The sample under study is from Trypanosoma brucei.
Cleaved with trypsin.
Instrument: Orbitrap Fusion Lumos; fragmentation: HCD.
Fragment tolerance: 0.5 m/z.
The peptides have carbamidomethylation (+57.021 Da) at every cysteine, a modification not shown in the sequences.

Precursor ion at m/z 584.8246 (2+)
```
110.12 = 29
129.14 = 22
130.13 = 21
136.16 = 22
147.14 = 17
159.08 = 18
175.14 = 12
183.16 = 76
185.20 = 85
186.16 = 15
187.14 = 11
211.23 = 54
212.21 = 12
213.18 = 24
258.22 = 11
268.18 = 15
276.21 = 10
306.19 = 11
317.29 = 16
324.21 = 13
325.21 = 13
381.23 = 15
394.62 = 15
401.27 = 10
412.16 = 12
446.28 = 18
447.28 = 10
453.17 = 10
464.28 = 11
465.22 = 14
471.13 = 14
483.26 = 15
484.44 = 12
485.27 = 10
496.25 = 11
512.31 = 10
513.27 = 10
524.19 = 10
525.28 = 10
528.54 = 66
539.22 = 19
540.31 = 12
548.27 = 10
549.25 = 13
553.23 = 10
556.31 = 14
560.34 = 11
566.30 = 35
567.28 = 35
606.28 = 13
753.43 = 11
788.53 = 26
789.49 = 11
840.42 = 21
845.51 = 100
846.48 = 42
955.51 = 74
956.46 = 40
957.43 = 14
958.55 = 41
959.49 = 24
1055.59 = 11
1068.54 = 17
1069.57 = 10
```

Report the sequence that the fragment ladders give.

The 2+ precursor ion, m/z 584.8246, has neutral mass 1167.635 Da.

y-ion ladder, read starting at the C-terminus, from H2O plus a proton (19.018):
y1 147.14: +128.12 = K/Q
y2 276.21: +129.07 = E
y4 446.28: +170.07 = a gap that may be A + V, or G + L/I (this step gives no order)
y5 560.34: +114.06 = N
y7 788.53: +228.19 = a gap that may be D + L/I, or E + V, or M + P, or N + N (this step gives no order)
y8 845.51: +56.98 = G
y9 958.55: +113.04 = L/I
y10 1055.59: +97.04 = P
Gap between the last y ion and the whole peptide (MH+): 113.05 = L/I

b series (read from the N-terminus; start 1.007, a proton):
b2 211.23: +210.22 = a gap that may be L/I + P (this step gives no order)
b3 324.21: +112.98 = L/I
b4 381.23: +57.02 = G

These singly charged ions give only part of the sequence: LPLG[228.19]N[170.07]E(K/Q). L stands for leucine or isoleucine, which have the same mass.

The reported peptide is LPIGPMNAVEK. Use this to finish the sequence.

228.19 Da is PM, whose residues add up to 228.093.
170.07 Da is AV, whose residues add up to 170.106.
Peptide mass: 1167.632 Da (calculated).

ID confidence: 0.99
Peak annotations: 129.14 [y(1)-H2O] | 147.14 [y(1)] | 183.16 [a(2)] | 211.23 [b(2)] | 258.22 [y(2)-H2O] | 276.21 [y(2)] | 306.19 [b(3)-H2O] | 324.21 [b(3)] | 381.23 [b(4)] | 446.28 [y(4)] | 528.54 [y(10) 2+] | 560.34 [y(5)] | 788.53 [y(7)] | 789.49 [y(7) isotope] | 845.51 [y(8)] | 846.48 [y(8) isotope] | 958.55 [y(9)] | 959.49 [y(9) isotope] | 1055.59 [y(10)]